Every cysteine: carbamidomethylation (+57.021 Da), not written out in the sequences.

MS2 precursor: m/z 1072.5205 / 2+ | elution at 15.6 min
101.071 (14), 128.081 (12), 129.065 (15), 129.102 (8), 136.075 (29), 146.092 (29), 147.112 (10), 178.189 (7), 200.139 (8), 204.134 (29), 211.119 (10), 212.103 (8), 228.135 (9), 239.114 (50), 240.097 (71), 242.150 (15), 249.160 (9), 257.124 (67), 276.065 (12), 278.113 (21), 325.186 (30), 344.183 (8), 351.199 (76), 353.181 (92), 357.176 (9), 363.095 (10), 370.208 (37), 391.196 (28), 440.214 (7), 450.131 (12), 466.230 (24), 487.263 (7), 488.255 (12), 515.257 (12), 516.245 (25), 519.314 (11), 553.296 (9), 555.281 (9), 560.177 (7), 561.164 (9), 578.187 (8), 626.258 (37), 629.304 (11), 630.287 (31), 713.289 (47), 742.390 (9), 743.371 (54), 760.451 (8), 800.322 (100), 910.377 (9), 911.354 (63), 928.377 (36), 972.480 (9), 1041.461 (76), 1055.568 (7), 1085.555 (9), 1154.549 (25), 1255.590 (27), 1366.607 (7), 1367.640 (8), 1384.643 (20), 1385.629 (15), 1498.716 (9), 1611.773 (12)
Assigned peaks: y1 +K at 147.11, y2 +G at 204.13, y3 +F at 351.20, y4 +D at 466.23, y5 +C at 626.26, y6 +S at 713.29, y7 +S at 800.32, y8 +Q at 928.38, y9 +L at 1041.46, y10 +L at 1154.55, y11 +T at 1255.59, y12 +E at 1384.64, y14 +NL at 1611.77, b2 +QQ at 257.12, b3 +L at 370.21, y1-H2O at 129.10, y8-H2O at 910.38, y8-NH3 at 911.35, b2-H2O at 239.11, b2-NH3 at 240.10, b3-NH3 at 353.18, b4-H2O at 515.26, b4-NH3 at 516.25, b5-H2O at 629.30, b5-NH3 at 630.29, b6-H2O at 742.39, b6-NH3 at 743.37, b8-H2O at 972.48, b9-H2O at 1085.56, a1 at 101.07, internal NL-CO at 200.14, internal NL at 228.14, internal QL at 242.15, internal CD at 276.07, internal YN at 278.11, internal LET at 344.18, internal NLE at 357.18, internal SCD at 363.10, internal LYN at 391.20, internal SSCD at 450.13, imm Y at 136.08
Interpretation: QQLYNLETLLQSSCDFGK 0.99
Mods: only the fixed ones
Precursor mass error: +0.4 ppm
Share of listed intensity explained: 83%
Bond coverage: 15 of 17
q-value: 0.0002
Order not fixed by the main ion series: N5-L6

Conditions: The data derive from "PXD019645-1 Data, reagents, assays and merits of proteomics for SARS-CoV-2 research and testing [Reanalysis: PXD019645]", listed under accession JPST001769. Protease: trypsin. Analysis was carried out on Orbitrap Fusion Lumos.